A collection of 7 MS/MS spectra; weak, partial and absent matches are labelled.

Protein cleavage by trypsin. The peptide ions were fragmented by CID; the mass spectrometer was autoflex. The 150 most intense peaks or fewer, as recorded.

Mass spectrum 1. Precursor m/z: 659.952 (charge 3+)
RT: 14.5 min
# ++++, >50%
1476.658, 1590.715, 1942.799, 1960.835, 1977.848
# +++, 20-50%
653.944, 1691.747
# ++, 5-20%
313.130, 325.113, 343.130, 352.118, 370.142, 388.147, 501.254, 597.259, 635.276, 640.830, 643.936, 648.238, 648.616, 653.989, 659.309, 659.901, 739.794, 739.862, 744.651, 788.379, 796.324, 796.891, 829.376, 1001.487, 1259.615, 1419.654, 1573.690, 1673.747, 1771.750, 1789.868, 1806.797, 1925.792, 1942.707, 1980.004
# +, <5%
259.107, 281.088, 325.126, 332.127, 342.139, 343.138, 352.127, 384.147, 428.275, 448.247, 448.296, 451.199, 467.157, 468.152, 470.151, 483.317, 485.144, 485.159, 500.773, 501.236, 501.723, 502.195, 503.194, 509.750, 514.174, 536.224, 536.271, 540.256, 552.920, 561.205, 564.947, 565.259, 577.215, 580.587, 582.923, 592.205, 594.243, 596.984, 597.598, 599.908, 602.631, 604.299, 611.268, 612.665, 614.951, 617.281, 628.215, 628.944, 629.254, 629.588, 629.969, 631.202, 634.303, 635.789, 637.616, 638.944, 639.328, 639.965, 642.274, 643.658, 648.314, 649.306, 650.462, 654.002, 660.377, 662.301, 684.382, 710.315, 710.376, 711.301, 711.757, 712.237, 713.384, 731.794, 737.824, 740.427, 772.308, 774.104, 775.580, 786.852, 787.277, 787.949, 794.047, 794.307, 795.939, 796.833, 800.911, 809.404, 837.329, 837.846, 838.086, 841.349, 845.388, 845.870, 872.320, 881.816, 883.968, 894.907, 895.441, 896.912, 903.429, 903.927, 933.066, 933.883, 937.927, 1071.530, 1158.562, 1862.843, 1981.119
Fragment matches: 1476.66 (y14) | 1977.85 (precursor) | 1590.72 (y15) | 1691.75 (y16) | 653.94 (precursor-H2O+++) | 1259.62 (y12) | 1573.69 (y15-NH3) | 1419.65 (y13) | 1673.75 (y16-H2O) | 388.15 (b4) | 370.14 (b4-H2O) | 502.20 (b5) | 710.32 (y13++) | 894.91 (y17-NH3++) | 485.16 (b5-NH3) | 448.25 (y4) | 1071.53 (y10) | 259.11 (a3) | 536.27 (y10++) | 1158.56 (y11) | 786.85 (y15-H2O++)
Assignment: GDNTNGC[Carbamidomethyl]TSAGPHFNPFGK, probability 0.30; other, probability 0.70
Precursor neutral mass: 1976.834 Da

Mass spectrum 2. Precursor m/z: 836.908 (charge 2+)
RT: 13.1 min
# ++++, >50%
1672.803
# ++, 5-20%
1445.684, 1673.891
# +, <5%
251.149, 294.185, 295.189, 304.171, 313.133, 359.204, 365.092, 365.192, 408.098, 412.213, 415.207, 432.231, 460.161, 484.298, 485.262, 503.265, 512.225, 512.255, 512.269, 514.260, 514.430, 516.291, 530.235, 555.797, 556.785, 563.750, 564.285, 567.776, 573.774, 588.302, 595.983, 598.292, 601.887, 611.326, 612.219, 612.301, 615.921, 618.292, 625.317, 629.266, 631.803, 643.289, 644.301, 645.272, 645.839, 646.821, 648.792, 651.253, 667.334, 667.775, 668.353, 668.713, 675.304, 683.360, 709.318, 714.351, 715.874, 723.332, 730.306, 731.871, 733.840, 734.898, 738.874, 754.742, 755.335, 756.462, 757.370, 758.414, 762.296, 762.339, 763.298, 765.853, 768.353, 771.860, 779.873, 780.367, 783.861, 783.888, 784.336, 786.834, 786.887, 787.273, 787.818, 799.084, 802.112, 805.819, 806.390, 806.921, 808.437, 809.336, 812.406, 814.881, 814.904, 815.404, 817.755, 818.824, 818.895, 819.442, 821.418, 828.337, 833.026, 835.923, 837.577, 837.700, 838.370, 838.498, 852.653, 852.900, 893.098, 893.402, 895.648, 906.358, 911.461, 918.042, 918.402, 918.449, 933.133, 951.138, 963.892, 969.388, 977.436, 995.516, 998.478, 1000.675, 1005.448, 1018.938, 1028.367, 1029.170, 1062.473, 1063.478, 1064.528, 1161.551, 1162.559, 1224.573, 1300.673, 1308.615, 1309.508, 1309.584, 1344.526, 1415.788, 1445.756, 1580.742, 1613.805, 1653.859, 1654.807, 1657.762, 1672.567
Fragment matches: 1672.80 (precursor) | 1445.68 (y15) | 611.33 (b5) | 365.19 (b3) | 1161.55 (y13) | 1062.47 (y12) | 1162.56 (y13 isotope) | 512.26 (b4) | 762.34 (y8) | 1308.62 (y14) | 911.46 (b9) | 723.33 (y15++) | 1063.48 (y12 isotope) | 812.41 (b8) | 612.30 (b13-H2O++) | 668.35 (b6) | 779.87 (y16++) | 1005.45 (y11) | 556.79 (b12++) | 618.29 (y6) | 675.30 (y7)
Assignment: [Carbamidomethyl]-GIHFVGSGVSGGEEGAR, probability 0.25; GIH[Carbamidomethyl]FVGSGVSGGEEGAR, probability 0.10; other, probability 0.65
Precursor neutral mass: 1671.801 Da

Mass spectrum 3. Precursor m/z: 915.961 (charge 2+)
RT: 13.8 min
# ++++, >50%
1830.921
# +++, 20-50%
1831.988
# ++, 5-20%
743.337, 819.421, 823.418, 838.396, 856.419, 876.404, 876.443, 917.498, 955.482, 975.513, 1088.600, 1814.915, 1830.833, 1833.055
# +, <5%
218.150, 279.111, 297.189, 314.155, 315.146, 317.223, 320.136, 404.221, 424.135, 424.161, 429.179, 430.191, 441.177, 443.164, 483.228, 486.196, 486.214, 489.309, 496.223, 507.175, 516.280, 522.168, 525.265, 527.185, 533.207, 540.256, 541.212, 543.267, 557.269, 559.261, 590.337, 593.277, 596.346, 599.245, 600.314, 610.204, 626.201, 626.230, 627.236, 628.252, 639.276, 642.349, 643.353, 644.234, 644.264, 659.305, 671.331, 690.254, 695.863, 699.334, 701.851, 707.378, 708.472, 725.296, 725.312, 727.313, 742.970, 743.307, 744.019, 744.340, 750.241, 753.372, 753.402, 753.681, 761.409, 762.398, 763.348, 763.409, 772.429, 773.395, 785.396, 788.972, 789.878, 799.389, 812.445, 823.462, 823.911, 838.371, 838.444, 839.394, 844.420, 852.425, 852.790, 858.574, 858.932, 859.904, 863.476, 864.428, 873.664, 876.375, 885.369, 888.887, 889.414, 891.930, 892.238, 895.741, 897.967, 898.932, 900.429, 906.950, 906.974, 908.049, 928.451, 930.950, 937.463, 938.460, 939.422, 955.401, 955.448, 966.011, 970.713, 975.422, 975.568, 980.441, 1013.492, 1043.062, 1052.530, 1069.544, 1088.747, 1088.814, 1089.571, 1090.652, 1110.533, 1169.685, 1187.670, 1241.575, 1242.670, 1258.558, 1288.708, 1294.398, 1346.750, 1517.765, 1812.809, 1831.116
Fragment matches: 1830.92 (precursor) | 975.51 (y11) | 876.44 (y10) | 1088.60 (y12) | 955.48 (b10) | 856.42 (b9) | 823.42 (y18++) | 743.34 (b8) | 838.40 (b9-H2O) | 819.42 (y9) | 839.39 (b9-H2O isotope) | 744.34 (b8 isotope) | 937.46 (b10-H2O) | 725.31 (b8-H2O) | 644.26 (b7) | 938.46 (b10-H2O isotope) | 486.20 (b5) | 1187.67 (y13) | 906.95 (precursor-H2O++) | 627.24 (b7-NH3) | 1069.54 (b12) | 317.22 (y3) | 858.93 (y19++) | 1517.77 (y17) | 218.15 (y2) | 1288.71 (y14) | 762.40 (y8) | 489.31 (y5) | 1241.58 (b14) | 429.18 (b4)
Assignment: NAQN[Deamidated]GGTVIVGGGDTATVAK, probability 0.90; N[Deamidated]AQNGGTVIVGGGDTATVAK, probability 0.05
Modified residues: deamidation on N4
Chemical formula: C75H127N23O30
Precursor neutral mass: 1829.907 Da

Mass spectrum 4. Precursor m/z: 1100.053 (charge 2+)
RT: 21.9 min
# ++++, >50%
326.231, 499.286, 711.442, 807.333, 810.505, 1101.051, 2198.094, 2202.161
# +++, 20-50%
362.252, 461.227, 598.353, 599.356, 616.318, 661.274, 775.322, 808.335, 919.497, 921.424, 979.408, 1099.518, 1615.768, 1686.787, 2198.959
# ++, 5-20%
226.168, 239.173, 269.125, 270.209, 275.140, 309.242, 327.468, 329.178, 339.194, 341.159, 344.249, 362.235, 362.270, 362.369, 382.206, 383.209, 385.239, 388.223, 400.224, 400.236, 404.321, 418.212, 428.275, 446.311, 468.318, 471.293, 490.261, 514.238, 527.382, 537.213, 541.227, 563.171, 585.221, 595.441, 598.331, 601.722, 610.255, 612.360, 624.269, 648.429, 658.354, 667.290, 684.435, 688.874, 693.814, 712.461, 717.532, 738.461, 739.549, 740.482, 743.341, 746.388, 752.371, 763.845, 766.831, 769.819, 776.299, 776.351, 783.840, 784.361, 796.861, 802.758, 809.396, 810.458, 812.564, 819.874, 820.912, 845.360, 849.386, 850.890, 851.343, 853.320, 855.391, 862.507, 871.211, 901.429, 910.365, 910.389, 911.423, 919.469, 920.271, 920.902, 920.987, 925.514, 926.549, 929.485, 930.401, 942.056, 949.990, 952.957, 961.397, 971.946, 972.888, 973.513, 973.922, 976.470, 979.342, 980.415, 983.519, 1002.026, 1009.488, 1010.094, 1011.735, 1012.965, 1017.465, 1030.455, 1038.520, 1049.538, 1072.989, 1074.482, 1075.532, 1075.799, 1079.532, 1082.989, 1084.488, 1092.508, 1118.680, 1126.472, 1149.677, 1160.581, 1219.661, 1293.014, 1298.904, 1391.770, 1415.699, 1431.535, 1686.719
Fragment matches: 810.51 (b9) | 807.33 (y6) | 711.44 (b8) | 499.29 (b6) | 598.35 (b7) | 808.34 (y6 isotope) | 979.41 (y8) | 599.36 (b7 isotope) | 461.23 (y4) | 980.42 (y8 isotope) | 961.40 (y8-H2O) | 925.51 (b10) | 1126.47 (y9) | 1219.66 (b12) | 471.29 (a6) | 400.22 (b5) | 971.95 (y17++) | 1391.77 (b14) | 382.21 (b5-H2O)
Assignment: AIASGVVLVDFFATWC[Carbamidomethyl]GPC[Carbamidomethyl]K at M+1, probability 0.95
Modified residues: carbamidomethylation on C16 and carbamidomethylation on C19
Chemical formula: C101H152N24O27S2
Precursor neutral mass: 2198.091 Da (M+1 peak)

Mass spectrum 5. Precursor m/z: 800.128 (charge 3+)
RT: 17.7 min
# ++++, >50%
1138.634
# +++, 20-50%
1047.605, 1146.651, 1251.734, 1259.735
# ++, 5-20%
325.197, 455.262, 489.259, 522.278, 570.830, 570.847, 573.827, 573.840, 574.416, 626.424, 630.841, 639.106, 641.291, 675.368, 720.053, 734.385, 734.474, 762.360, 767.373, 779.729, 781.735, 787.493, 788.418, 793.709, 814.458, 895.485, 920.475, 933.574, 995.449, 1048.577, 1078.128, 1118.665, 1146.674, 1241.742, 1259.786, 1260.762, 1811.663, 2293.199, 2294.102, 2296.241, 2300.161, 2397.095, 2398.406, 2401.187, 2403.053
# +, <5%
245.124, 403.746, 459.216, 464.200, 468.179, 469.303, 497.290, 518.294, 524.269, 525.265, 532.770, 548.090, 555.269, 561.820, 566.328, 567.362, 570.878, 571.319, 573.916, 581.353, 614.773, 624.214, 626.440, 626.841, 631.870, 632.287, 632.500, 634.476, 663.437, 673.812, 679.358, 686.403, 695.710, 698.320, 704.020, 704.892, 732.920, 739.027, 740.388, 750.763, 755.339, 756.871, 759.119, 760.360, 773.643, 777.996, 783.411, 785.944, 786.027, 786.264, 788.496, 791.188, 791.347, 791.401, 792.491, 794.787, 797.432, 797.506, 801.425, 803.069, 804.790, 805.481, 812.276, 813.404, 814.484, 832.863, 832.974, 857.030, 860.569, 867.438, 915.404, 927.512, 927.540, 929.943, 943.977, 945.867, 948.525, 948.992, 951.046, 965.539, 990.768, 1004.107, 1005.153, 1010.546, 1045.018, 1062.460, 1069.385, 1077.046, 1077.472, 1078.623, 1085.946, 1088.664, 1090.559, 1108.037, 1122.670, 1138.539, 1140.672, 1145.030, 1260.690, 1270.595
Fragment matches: -
Assignment: unidentified
Precursor neutral mass: 2397.362 Da

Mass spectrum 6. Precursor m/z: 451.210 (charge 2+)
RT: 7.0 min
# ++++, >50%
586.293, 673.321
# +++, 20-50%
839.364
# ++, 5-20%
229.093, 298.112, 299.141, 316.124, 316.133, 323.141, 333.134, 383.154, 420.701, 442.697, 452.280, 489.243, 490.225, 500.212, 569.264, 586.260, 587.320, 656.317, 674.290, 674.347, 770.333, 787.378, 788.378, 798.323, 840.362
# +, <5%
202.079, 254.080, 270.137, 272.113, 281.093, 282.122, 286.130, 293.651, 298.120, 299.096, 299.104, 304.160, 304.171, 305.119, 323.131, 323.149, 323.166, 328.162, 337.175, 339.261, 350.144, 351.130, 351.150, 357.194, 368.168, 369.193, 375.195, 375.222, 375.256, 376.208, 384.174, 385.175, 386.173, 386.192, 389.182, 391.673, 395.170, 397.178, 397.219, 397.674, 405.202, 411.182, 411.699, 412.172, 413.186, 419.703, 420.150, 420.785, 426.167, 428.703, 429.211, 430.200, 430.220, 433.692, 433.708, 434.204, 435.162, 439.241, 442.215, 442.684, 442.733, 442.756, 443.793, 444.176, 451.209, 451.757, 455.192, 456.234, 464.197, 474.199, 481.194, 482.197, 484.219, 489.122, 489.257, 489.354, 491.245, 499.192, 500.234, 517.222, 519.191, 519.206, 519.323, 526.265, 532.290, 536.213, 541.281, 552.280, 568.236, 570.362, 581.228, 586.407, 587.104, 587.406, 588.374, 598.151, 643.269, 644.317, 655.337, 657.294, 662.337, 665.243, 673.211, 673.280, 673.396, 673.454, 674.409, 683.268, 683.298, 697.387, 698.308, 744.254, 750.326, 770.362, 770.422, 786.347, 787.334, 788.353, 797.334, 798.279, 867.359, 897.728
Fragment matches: 586.29 (y5) | 673.32 (y6) | 489.24 (y4) | 442.70 (precursor-NH3++) | 770.33 (y7-NH3) | 229.09 (b2) | 316.12 (b3) | 787.38 (y7) | 788.38 (y7 isotope) | 298.11 (b3-H2O) | 569.26 (y5-NH3) | 385.18 (y7-H2O++) | 299.10 (b3-NH3) | 395.17 (b4-H2O) | 293.65 (y5++) | 328.16 (y6-H2O++) | 451.21 (precursor++) | 375.20 (y3) | 304.16 (y2) | 357.19 (y3-H2O) | 581.23 (b6-NH3)
Assignment: [Carbamidomethyl]-GNSPNAER, probability 0.85; other, probability 0.15
Modified residues: carbamidomethylation on the N-terminus
Chemical formula: C34H56N14O15
Precursor neutral mass: 900.405 Da

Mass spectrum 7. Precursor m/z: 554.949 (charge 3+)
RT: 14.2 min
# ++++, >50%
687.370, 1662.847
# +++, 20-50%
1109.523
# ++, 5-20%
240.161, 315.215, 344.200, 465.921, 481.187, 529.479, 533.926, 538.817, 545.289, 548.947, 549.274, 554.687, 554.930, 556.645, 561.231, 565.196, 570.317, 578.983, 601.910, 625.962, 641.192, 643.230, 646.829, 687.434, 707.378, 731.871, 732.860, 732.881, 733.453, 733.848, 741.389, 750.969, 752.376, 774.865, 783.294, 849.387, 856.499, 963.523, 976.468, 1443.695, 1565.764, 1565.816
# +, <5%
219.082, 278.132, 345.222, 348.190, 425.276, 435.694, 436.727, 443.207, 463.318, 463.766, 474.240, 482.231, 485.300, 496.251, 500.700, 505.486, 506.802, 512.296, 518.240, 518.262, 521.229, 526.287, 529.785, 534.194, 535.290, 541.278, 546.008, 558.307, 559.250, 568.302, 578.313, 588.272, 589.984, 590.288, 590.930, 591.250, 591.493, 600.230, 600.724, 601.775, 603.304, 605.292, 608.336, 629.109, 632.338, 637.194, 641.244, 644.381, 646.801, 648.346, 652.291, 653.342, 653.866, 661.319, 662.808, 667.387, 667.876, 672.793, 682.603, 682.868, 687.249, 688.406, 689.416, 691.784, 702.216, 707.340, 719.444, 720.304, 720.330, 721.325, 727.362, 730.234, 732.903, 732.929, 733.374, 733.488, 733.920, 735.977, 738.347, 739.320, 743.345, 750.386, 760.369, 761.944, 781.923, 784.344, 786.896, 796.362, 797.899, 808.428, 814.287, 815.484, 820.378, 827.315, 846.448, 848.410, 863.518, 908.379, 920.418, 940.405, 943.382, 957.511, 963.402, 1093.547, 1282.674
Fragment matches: -
Assignment: none found
Precursor neutral mass: 1661.825 Da